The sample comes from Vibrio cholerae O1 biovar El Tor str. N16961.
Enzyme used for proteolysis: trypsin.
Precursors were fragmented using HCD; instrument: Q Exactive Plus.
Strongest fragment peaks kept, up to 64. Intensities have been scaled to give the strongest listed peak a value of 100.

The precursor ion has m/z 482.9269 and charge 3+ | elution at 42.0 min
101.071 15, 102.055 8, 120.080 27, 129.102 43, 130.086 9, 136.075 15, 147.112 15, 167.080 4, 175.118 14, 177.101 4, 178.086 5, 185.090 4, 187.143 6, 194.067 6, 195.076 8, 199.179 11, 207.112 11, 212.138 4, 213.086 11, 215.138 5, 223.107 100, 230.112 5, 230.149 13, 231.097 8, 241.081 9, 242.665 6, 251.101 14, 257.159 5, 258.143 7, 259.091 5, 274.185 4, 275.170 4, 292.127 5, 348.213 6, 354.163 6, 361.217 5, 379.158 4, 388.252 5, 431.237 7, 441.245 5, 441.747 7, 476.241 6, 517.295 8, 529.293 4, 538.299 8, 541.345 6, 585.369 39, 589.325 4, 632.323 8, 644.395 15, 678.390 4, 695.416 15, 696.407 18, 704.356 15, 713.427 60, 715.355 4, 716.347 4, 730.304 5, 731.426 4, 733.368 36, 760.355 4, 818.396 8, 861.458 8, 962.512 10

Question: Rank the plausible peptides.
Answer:
* EELLTKTDELQK (99%)

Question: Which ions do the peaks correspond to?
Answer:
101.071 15 immonium Q, 102.055 8 a1, 120.080 27 none, 129.102 43 y1-H2O, 130.086 9 y1-NH3, 136.075 15 none, 147.112 15 y1, 167.080 4 none, 175.118 14 none, 177.101 4 none, 178.086 5 none, 185.090 4 none, 187.143 6 none, 194.067 6 none, 195.076 8 none, 199.179 11 none, 207.112 11 none, 212.138 4 none, 213.086 11 none, 215.138 5 none, 223.107 100 none, 230.112 5 none, 230.149 13 none, 231.097 8 a2, 241.081 9 b2-H2O, 242.665 6 none, 251.101 14 none, 257.159 5 y2-H2O, 258.143 7 y2-NH3, 259.091 5 b2, 274.185 4 none, 275.170 4 y2, 292.127 5 none, 348.213 6 none, 354.163 6 b3-H2O, 361.217 5 none, 379.158 4 none, 388.252 5 y3, 431.237 7 y7²⁺, 441.245 5 none, 441.747 7 none, 476.241 6 none, 517.295 8 y4, 529.293 4 y9-H2O²⁺, 538.299 8 y9²⁺, 541.345 6 none, 585.369 39 none, 589.325 4 none, 632.323 8 y5, 644.395 15 none, 678.390 4 none, 695.416 15 none, 696.407 18 none, 704.356 15 none, 713.427 60 none, 715.355 4 y6-H2O, 716.347 4 y6-NH3, 730.304 5 none, 731.426 4 none, 733.368 36 y6, 760.355 4 none, 818.396 8 none, 861.458 8 y7, 962.512 10 y8